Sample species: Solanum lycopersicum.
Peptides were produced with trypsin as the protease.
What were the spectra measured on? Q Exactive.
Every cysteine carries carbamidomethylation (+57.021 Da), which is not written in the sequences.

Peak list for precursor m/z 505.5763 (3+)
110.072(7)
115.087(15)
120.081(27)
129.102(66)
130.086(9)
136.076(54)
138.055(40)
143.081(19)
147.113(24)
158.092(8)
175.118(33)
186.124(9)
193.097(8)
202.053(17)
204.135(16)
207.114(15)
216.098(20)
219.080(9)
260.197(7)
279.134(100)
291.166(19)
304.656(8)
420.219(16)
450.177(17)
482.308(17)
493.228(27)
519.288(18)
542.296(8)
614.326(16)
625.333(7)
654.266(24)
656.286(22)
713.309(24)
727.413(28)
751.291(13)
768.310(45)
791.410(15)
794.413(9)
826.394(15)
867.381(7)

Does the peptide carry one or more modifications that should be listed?
The answer is yes: oxidation on M6.

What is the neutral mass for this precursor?
Mass (neutral) 1513.707 Da, computed as (m/z − 1.00728) × 3.

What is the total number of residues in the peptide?
Length: 14 residues.

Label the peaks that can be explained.
ion	m/z
y1 +K	147.113
y2 +G	204.135
y3 +S	291.166
y5 +SD	493.228
y6 +Y	656.286
y7 +G	713.309
y8 +I	826.394
b2 +GK	186.124
b5 +QEV	542.296
y1-H2O	129.102
y1-NH3	130.086
b6-CH4SO	625.333
Imm-Y	136.076

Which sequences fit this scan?
GKQEVM(ox)IGYSDSGK
Match confidence: 99%
Next best: none close

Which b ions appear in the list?
b2 and b5.

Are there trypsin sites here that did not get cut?
After K2; 1 in total.

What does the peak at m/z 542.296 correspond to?
The ion at m/z 542.296 is b5, corresponding to the first 5 residues (GKQEV), charge 1+.

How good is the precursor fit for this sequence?
m/z (calc) = 505.5767; error = -0.8 ppm.